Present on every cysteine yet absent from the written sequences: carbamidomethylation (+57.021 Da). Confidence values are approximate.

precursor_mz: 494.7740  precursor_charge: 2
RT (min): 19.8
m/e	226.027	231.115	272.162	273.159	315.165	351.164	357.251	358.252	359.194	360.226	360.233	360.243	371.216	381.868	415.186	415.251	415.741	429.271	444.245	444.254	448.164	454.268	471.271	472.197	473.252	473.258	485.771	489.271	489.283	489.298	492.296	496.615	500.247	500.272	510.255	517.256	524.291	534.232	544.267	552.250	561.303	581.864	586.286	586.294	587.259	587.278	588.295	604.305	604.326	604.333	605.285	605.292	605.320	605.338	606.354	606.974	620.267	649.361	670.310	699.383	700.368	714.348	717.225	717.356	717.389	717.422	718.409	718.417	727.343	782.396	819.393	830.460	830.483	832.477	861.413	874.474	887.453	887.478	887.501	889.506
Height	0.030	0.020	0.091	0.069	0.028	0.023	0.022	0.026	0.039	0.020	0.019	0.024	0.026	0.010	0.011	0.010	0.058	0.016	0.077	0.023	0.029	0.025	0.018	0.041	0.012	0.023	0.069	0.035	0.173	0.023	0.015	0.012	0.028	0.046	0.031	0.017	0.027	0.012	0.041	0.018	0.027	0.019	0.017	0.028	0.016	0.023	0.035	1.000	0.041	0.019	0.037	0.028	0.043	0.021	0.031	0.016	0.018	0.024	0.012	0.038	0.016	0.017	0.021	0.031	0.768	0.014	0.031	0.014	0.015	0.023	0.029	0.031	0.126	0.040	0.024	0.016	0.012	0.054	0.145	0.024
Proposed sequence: TGLIDEGKR, near certain
PTMs: none
Chemical formula: C41H73N13O15
Error: -1.5 ppm
Explained intensity: 63%
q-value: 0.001
Source protein: Dihydromethanophenazine:CoB--CoM heterodisulfide reductase subunit D (NEF87_004857, A0ABY6HYH4)
Species: Candidatus Lokiarchaeum
Order not fixed by the main ion series: G7-R9
Assignments:
* 360.233 = y3 +GKR
* 489.283 = y4 +E
* 604.305 = y5 +D
* 717.389 = y6 +I
* 359.194 = y6++
* 830.483 = y7 +L
* 415.741 = y7++
* 887.501 = y8 +G
* 444.254 = y8++
* 272.162 = b3 +TGL
* 500.272 = b5 +ID
* 471.271 = y4-H2O
* 586.294 = y5-H2O
* 587.278 = y5-NH3
* 699.383 = y6-H2O
* 700.368 = y6-NH3
* 485.771 = precursor-H2O++
* 315.165 = int(EGK)
* 415.186 = int(IDEG)

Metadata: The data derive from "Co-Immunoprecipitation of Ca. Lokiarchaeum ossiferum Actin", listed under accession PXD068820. The sample was prepared from Candidatus Lokiarchaeum ossiferum. Recorded for this sample: material: formaldehyde-crosslinked cell lysate; treatment: IgG beads (control); extract: immunoprecipitation, on-bead digest. The protease here was trypsin. Instrument used: timsTOF HT.